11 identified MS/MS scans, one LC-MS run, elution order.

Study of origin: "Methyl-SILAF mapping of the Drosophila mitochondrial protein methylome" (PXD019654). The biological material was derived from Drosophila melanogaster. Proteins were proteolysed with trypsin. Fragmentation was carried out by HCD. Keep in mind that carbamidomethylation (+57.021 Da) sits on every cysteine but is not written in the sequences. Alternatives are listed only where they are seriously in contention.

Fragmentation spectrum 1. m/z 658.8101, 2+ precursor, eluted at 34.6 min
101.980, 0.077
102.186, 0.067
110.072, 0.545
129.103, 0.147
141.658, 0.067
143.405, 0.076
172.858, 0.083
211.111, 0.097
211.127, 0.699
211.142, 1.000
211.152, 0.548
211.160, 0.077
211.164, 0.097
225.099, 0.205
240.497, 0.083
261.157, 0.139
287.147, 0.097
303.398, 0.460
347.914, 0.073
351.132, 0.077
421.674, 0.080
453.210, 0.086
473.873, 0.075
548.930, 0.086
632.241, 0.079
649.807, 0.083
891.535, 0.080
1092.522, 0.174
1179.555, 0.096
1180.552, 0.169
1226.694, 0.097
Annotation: y2+ +NK 261.157 | y10+ 1092.522 | y11+ +S 1179.555 | b2+ +HS 225.099 | b4+ +VE 453.210 | y1-H2O+ 129.103 | precursor-H2O++ 649.807 | imm(H) 110.072
Leading candidate: HSVESTAQSENK
Probability correct: 0.90
Theoretical neutral mass: 1315.6004 Da | Mass error: +4.0 ppm | Protein's organism: Drosophila melanogaster

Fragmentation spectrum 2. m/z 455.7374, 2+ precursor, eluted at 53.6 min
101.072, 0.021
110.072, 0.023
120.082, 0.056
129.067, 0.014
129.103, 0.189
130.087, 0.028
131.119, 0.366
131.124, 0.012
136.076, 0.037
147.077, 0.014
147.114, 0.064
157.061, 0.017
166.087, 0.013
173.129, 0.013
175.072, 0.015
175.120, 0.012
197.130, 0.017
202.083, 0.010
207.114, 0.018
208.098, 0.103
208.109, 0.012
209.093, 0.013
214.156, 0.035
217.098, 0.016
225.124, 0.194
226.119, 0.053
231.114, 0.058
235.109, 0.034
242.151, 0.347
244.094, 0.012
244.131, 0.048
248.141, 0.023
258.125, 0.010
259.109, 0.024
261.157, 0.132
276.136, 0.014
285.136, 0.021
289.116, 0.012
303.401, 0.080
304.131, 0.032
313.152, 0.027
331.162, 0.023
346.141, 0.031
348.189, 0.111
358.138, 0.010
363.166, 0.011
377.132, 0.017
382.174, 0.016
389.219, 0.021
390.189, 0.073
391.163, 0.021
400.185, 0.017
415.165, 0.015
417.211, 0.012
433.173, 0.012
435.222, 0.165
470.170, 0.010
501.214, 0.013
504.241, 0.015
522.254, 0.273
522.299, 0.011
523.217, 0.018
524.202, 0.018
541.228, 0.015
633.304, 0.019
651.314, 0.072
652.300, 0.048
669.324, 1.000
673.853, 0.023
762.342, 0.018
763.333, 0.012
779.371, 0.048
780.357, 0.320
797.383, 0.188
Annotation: y1+ +K 147.114 | y2+ +N 261.157 | y3+ +S 348.189 | y4+ +S 435.222 | y5+ +S 522.254 | y6+ +F 669.324 | y7+ +Q 797.383 | b2+ +IQ 242.151 | b3+ +F 389.219 | y1-H2O+ 129.103 | y1-NH3+ 130.087 | y2-NH3+ 244.131 | y3-NH3+ 331.162 | y4-H2O+ 417.211 | y5-H2O+ 504.241 | y6-H2O+ 651.314 | y6-NH3+ 652.300 | y7-H2O+ 779.371 | y7-NH3+ 780.357 | y7-H2O++ 390.189 | b2-NH3+ 225.124 | a2+ 214.156 | int SS-CO 147.077 | int SS-H2O 157.061 | int SS 175.072 | int SN 202.083 | int FS-CO 207.114 | int FS-H2O 217.098 | int FS 235.109 | int QF-CO 248.141 | int QF 276.136 | int SSN 289.116 | int QFS 363.166 | imm(Q) 101.072 | imm(F) 120.082
Leading candidate: IQFSSSNK
Probability correct: 0.99
Theoretical neutral mass: 909.4556 Da | Mass error: +5.1 ppm

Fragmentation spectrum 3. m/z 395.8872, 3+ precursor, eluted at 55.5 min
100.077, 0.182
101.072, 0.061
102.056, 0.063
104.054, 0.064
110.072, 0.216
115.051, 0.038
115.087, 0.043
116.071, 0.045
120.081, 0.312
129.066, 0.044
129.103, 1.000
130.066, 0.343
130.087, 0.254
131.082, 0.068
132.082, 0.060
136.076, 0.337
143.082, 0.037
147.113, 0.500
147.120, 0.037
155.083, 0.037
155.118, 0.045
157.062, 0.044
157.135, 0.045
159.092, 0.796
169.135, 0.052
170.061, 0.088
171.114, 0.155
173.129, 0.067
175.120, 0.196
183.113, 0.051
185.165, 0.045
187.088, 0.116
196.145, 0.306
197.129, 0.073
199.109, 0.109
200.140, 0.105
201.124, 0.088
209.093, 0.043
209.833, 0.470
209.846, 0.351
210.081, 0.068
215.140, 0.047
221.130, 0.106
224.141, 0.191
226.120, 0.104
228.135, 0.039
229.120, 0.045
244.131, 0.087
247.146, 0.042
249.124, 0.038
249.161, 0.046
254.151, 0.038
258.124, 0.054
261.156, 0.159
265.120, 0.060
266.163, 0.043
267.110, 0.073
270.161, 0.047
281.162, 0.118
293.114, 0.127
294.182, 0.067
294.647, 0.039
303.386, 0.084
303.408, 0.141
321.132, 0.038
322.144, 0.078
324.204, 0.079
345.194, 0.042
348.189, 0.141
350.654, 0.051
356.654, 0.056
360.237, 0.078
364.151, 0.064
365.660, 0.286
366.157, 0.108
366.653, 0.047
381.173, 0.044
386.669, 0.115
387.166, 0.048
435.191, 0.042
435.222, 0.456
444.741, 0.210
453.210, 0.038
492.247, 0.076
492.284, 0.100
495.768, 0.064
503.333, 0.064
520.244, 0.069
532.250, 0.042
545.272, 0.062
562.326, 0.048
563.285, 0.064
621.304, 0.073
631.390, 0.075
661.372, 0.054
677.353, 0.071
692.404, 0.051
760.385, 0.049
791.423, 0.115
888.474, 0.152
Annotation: y1+ +K 147.113 | y4+ +SLR 503.333 | y5+ +Q 631.390 | y6+ +C 791.423 | y7+ +P 888.474 | y7++ 444.741 | b2+ +VP 197.129 | y1-H2O+ 129.103 | y1-NH3+ 130.087 | y3-NH3++ 200.140 | a2+ 169.135 | imm(Q) 101.072
Leading candidate: VPTPCQSLRK
Probability correct: 0.90
Theoretical neutral mass: 1184.6336 Da | Mass error: +5.2 ppm | Protein's organism: Drosophila melanogaster

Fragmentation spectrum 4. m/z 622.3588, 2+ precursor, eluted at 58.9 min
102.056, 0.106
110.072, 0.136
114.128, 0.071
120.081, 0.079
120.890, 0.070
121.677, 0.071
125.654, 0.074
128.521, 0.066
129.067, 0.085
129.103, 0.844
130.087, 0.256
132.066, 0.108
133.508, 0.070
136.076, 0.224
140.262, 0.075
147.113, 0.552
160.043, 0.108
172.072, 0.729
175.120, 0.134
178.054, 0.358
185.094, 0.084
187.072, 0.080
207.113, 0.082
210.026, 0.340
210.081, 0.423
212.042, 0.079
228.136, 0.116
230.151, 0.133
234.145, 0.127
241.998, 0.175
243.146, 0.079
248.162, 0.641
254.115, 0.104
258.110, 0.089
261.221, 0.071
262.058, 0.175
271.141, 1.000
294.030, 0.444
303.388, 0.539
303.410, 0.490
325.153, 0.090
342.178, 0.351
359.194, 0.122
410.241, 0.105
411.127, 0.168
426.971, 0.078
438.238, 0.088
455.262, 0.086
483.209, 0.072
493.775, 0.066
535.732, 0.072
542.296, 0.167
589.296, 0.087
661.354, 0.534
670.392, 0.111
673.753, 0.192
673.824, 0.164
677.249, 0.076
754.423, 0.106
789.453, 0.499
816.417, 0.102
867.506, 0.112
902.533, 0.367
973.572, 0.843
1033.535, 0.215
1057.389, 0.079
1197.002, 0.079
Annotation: y1+ +K 147.113 | y2+ +T 248.162 | y6+ 661.354 | y7+ +K 789.453 | y8+ +L 902.533 | y9+ +A 973.572 | b2+ +NG 172.072 | b3+ +V 271.141 | b4+ +A 342.178 | b5+ +L 455.262 | b8+ +KGN 754.423 | b9+ +I 867.506 | y1-H2O+ 129.103 | y1-NH3+ 130.087 | y2-H2O+ 230.151 | y3-H2O+ 359.194 | b3-NH3+ 254.115 | b4-NH3+ 325.153 | b5-NH3+ 438.238 | a3+ 243.146 | int NI 228.136 | imm(E) 102.056
Leading candidate: NGVALKGNIETK
Probability correct: 0.99
Theoretical neutral mass: 1242.6932 Da | Mass error: +7.9 ppm | Protein's organism: Drosophila melanogaster

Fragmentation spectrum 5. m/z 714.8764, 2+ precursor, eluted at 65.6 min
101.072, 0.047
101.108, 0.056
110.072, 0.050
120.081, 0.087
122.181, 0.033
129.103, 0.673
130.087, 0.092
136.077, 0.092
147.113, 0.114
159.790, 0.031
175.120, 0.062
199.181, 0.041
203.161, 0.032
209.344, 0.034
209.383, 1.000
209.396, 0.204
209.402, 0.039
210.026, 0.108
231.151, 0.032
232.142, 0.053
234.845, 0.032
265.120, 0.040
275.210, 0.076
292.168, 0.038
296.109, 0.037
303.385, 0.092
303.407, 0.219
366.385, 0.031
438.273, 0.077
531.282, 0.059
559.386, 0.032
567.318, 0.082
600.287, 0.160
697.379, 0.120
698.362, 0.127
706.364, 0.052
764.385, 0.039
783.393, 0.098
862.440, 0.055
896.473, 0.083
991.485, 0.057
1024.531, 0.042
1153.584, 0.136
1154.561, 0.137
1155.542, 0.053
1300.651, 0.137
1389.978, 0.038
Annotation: y1+ +K 147.113 | y2+ +K 275.210 | y3+ +Y 438.273 | y4+ +E 567.318 | y6+ +TD 783.393 | y7+ +L 896.473 | y8+ +Q 1024.531 | y9+ +E 1153.584 | y10+ +F 1300.651 | b7+ 862.440 | b8+ +E 991.485 | y1-H2O+ 129.103 | y1-NH3+ 130.087 | a1+ 101.108 | precursor-NH3++ 706.364 | imm(Q) 101.072 | imm(F) 120.081 | imm(Y) 136.077
Leading candidate: KFEQLTDEYKK
Probability correct: 0.99
Theoretical neutral mass: 1427.7296 Da | Mass error: +6.0 ppm

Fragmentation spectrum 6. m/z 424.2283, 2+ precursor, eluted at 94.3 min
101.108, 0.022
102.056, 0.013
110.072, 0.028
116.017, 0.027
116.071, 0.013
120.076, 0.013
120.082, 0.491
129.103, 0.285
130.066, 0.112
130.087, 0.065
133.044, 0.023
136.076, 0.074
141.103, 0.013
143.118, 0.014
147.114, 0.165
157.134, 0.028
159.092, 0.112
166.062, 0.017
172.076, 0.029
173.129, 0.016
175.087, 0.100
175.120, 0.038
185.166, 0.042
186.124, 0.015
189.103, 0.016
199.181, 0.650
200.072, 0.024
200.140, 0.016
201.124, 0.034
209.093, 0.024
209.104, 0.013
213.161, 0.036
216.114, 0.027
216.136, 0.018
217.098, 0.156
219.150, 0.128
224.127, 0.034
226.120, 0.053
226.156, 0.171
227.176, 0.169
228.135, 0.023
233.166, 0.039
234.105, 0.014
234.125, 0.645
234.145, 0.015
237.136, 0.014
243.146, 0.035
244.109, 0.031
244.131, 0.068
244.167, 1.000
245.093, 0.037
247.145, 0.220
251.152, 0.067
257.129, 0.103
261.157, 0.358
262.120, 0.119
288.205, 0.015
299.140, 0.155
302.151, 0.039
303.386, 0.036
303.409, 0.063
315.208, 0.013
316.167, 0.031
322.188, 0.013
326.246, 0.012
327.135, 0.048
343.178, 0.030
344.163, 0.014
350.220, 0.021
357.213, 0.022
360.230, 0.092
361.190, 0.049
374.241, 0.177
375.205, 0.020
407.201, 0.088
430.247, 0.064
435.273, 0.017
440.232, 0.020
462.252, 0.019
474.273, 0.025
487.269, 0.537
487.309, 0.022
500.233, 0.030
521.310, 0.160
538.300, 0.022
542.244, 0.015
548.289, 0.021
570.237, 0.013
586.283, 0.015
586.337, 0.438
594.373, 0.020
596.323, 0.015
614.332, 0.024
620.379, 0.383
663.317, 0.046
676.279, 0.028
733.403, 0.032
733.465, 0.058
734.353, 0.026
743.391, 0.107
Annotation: y1+ +K 147.114 | y2+ +P 244.167 | y3+ +W 430.247 | y4+ +G 487.269 | y5+ +V 586.337 | y6+ +F 733.403 | b2+ +NF 262.120 | b3+ +V 361.190 | y1-H2O+ 129.103 | y1-NH3+ 130.087 | y2-H2O+ 226.156 | b2-H2O+ 244.109 | b2-NH3+ 245.093 | b3-H2O+ 343.178 | b3-NH3+ 344.163 | b5-H2O+ 586.283 | a2+ 234.125 | int FV-CO 219.150 | int FV 247.145 | int VGWP 440.232 | imm(K) 101.108 | imm(F) 120.082 | imm(W) 159.092
Leading candidate: NFVGWPK
Probability correct: 0.99
Theoretical neutral mass: 846.4388 Da | Mass error: +3.8 ppm | Protein's organism: Drosophila melanogaster

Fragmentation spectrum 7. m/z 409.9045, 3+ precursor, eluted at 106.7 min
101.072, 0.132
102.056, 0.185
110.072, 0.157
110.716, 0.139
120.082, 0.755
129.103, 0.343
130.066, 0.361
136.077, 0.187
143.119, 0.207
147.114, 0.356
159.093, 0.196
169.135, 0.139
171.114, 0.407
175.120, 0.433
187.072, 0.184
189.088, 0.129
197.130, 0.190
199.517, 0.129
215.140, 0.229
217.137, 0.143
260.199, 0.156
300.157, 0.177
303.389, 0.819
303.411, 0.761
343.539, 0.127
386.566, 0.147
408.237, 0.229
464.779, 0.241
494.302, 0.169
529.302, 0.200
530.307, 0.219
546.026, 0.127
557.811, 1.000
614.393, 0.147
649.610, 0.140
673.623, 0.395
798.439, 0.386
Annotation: y1+ +R 175.120 | y7++ 408.237 | y8++ +I 464.779 | y9++ +E 529.302 | y10++ +G 557.811 | b2+ +LG 171.114 | b3+ +E 300.157 | y7-NH3+ 798.439 | a2+ 143.119 | imm(E) 102.056 | imm(W) 159.093
Leading candidate: LGEIGAWLGRR
Probability correct: 0.99
Theoretical neutral mass: 1226.6884 Da | Mass error: +2.7 ppm

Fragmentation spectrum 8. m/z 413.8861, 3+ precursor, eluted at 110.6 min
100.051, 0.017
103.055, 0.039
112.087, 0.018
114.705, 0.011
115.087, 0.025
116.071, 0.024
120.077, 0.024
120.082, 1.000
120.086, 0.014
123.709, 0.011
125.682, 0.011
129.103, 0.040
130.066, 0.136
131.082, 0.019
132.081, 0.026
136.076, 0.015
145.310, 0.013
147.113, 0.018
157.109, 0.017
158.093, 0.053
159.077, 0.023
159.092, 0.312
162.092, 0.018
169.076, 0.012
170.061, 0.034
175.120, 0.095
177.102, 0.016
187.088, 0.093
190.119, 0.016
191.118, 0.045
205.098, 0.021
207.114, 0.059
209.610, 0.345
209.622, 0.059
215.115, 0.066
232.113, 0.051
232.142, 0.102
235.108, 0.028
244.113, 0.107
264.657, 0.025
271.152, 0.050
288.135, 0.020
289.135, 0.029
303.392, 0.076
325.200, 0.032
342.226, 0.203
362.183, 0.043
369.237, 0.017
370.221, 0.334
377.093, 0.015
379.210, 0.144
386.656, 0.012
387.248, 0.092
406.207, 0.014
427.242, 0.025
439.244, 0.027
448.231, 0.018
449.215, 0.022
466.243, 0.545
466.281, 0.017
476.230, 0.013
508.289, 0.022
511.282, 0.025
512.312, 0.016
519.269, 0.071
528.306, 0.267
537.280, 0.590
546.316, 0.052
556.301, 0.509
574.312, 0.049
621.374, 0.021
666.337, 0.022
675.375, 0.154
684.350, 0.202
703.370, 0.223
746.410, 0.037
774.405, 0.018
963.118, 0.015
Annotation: y1+ +R 175.120 | y2+ +G 232.142 | y3+ +F 379.210 | y4+ +S 466.243 | y5+ +A 537.280 | y6+ +F 684.350 | b3+ +RGG 271.152 | b4+ +V 370.221 | b5+ +W 556.301 | b6+ +F 703.370 | b7+ +A 774.405 | y1-H2O+ 157.109 | y1-NH3+ 158.093 | y2-NH3+ 215.115 | y3-NH3+ 362.183 | y4-H2O+ 448.231 | y4-NH3+ 449.215 | y5-H2O+ 519.269 | y6-H2O+ 666.337 | b4-NH3++ 177.102 | a4+ 342.226 | a5+ 528.306 | a6+ 675.375 | a7+ 746.410 | int AS-CO 131.082 | int AS 159.077 | int FG 205.098 | int SF-CO 207.114 | int SF 235.108 | imm(R-NH3) 112.087 | imm(F) 120.082 | imm(W) 159.092
Leading candidate: RGGVWFASFGR
Probability correct: 0.99
Theoretical neutral mass: 1238.6309 Da | Mass error: +4.5 ppm | Protein's organism: Drosophila melanogaster

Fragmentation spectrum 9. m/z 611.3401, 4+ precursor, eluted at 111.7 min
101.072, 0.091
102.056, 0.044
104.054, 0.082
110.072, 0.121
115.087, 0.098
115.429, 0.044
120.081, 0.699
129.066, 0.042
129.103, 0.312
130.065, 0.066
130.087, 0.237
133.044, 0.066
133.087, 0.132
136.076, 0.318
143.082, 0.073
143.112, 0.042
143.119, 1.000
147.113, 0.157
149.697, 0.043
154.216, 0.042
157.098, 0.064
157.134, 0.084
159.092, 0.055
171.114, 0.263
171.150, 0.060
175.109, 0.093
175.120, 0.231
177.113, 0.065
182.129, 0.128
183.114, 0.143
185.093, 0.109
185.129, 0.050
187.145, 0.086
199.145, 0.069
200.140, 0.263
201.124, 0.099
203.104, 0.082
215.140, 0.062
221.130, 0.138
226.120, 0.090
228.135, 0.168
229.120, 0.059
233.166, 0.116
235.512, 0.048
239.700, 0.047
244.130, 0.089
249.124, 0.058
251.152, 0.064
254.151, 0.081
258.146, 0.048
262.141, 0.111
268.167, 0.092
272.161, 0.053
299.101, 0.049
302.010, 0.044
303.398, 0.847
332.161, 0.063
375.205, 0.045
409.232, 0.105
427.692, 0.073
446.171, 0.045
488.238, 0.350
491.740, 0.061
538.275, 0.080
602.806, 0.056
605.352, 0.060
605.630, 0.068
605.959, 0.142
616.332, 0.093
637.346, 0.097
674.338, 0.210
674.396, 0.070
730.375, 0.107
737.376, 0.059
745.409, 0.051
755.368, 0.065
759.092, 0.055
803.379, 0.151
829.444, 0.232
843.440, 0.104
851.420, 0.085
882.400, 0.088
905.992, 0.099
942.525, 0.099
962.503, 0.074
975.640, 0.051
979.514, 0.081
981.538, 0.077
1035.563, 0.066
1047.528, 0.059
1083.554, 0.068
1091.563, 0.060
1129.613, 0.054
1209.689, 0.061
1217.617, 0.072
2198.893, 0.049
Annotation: y1+ +K 147.113 | y2+ +D 262.141 | y4+ +PE 488.238 | y5+ +K 616.332 | y6+ +N 730.375 | y6+++ 244.130 | y7+ +V 829.444 | y8+ +I 942.525 | y11+ +PGL 1209.689 | y11++ 605.352 | y18++ 1035.563 | b2+ +GI 171.114 | b3+ +T 272.161 | y1-H2O+ 129.103 | y1-NH3+ 130.087 | b3-H2O+ 254.151 | a2+ 143.119 | int PGL 268.167 | imm(E) 102.056 | imm(F) 120.081
Leading candidate: GITTFIVDRETPGLIVNKPEDK
Probability correct: 0.99
Theoretical neutral mass: 2441.3166 Da | Mass error: +6.0 ppm

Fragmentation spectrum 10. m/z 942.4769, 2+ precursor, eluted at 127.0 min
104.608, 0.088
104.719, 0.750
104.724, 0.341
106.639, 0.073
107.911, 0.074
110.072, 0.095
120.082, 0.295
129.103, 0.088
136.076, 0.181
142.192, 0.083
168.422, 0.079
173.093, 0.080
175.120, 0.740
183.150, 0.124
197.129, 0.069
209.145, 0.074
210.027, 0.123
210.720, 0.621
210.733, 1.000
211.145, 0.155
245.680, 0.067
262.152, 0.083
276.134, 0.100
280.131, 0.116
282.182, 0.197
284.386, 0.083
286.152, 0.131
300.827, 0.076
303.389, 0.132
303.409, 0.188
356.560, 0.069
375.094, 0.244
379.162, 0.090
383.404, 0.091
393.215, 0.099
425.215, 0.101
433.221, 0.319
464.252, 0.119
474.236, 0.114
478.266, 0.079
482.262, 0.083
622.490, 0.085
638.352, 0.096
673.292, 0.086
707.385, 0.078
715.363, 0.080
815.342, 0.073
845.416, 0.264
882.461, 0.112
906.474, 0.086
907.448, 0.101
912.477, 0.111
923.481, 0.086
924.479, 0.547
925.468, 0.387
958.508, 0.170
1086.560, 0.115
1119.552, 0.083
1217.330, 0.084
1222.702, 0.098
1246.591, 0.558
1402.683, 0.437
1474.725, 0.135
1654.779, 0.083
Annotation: y1+ +R 175.120 | y2+ +S 262.152 | y3+ +Y 425.215 | y7+ 845.416 | y8+ +L 958.508 | y9+ +Q 1086.560 | y10+ +C 1246.591 | y12+ +GV 1402.683 | b5+ 482.262 | b7+ +GV 638.352 | b3-H2O+ 280.131 | b4-H2O+ 393.215 | b5-H2O+ 464.252 | a2+ 173.093 | int APL 282.182 | imm(Y) 136.076
Leading candidate: EAPLAGVCQLSGYIYSR
Probability correct: 0.99
Theoretical neutral mass: 1882.9247 Da | Mass error: +7.7 ppm

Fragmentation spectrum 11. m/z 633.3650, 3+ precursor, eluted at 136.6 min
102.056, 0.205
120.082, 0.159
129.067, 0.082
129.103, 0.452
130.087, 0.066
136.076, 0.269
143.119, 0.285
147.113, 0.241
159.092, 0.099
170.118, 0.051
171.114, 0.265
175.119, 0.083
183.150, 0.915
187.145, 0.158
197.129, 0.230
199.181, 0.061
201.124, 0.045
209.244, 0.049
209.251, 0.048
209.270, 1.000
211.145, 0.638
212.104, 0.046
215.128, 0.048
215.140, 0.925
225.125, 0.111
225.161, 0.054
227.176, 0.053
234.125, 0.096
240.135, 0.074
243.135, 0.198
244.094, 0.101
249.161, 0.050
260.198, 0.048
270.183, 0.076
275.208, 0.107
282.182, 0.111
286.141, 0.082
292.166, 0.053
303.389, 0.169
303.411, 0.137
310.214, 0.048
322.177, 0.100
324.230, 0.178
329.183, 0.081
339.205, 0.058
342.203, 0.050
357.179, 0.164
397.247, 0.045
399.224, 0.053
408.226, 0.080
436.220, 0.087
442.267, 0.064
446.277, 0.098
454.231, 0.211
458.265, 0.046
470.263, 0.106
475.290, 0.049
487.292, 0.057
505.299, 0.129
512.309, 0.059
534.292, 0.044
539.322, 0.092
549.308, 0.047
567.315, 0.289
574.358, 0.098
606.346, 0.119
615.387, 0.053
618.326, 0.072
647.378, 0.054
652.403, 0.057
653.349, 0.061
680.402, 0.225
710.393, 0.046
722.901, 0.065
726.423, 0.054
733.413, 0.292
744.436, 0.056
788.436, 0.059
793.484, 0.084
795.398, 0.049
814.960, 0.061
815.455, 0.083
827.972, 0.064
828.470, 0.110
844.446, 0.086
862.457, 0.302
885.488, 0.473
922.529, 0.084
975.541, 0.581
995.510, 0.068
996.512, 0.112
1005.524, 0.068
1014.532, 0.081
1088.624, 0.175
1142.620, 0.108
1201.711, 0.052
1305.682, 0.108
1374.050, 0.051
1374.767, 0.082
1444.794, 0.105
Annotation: y1+ +K 147.113 | y2+ +L 260.198 | y3+ +W 446.277 | y5+ +GD 618.326 | y7+ +GL 788.436 | y8+ +P 885.488 | y9+ +E 1014.532 | y10+ +K 1142.620 | y11+ +Y 1305.682 | y11++ 653.349 | y14++ +PLI 814.960 | b2+ +GL 171.114 | b3+ +V 270.183 | y1-H2O+ 129.103 | y1-NH3+ 130.087 | y3-NH3++ 215.128 | y9-H2O+ 996.512 | a2+ 143.119 | imm(E) 102.056 | imm(Y) 136.076 | imm(W) 159.092 | y14++ isotope 815.455
Leading candidate: GLVPLIYKEPGLGDWLK
Probability correct: 0.99
Theoretical neutral mass: 1897.0713 Da | Mass error: +1.0 ppm | Protein's organism: Drosophila melanogaster
Further peaks fit a co-eluting peptide: ELPLAGDLILEVETEKK, charge 3, m/z 633.02; its peaks: b2+ 243.135 | y2+ 275.208 | y4+ 505.299 | y6+ 733.413 | y7+ 862.457 | b9+ 922.529 | y8+ 975.541 | y9+ 1088.624 | y10+ 1201.711 | y13+ 1444.794